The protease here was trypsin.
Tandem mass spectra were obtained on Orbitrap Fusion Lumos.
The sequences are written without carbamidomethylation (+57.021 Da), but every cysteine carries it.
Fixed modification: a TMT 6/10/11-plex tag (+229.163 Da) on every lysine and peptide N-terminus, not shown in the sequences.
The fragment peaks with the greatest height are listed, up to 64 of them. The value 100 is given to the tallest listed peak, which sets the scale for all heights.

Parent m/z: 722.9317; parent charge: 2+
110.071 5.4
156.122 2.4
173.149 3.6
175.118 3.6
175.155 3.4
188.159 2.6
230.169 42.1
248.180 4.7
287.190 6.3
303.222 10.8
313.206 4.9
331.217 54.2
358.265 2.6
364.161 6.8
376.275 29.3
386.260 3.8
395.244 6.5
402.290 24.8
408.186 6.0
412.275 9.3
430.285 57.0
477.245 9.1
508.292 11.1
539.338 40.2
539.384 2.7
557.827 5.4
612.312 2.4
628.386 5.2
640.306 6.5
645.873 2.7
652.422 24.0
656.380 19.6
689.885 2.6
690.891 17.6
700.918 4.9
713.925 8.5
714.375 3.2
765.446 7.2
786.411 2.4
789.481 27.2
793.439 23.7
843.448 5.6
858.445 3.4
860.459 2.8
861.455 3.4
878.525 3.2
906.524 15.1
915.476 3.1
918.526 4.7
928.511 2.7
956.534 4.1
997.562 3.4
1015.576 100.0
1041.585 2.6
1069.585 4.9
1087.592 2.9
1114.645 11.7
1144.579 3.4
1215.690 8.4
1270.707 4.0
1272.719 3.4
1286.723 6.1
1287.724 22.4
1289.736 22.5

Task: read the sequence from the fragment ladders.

The precursor has m/z 722.9317 and charge 2+, which gives a neutral mass of 1443.849 Da.

Start at 19.018 (water plus a proton) and follow the y series from the C-terminus:
y1 376.275: +357.257 = K(+229.16)
y2 539.338: +163.063 = Y
y3 652.422: +113.084 = L/I
y4 789.481: +137.059 = H
y5 918.526: +129.045 = E
y6 1015.576: +97.050 = P
y7 1114.645: +99.069 = V
Going from the last y ion to the whole peptide (MH+): 330.21 = T with the terminal +229.16

For the b series, read from the N-terminus and start from a proton (1.007):
b1 331.217: +330.210 = T with the terminal +229.16
b2 430.285: +99.068 = V
b4 656.380: +226.095 = possibly E + P (order not shown)
b5 793.439: +137.059 = H
b6 906.524: +113.085 = L/I
b7 1069.585: +163.061 = Y
Last b ion to whole peptide (MH+, less water): 357.26 = K(+229.16)

Spectrum assigned to TVPEHLYK (calc. 1443.849 Da). The masses do not tell L from I, so that choice is not read from the ladders.

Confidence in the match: very high
Annotated peaks: y1 376.275 | y2 539.338 | y3 652.422 | y4 789.481 | y4^2+ 395.244 | y5 918.526 | y6 1015.576 | y6^2+ 508.292 | y7 1114.645 | y7^2+ 557.827 | b1 331.217 | b2 430.285 | b4 656.380 | b5 793.439 | b6 906.524 | b7 1069.585 | y1-18 358.265 | y6-18 997.562 | b2-18 412.275 | a1 303.222 | a2 402.290 | a4 628.386 | a5 765.446 | a6 878.525 | a7 1041.585 | parent-18^2+ 713.925 | internal PEH 364.161 | internal PEHL 477.245 | internal PEHLY 640.306 | imm H 110.071 | whole tag 230.169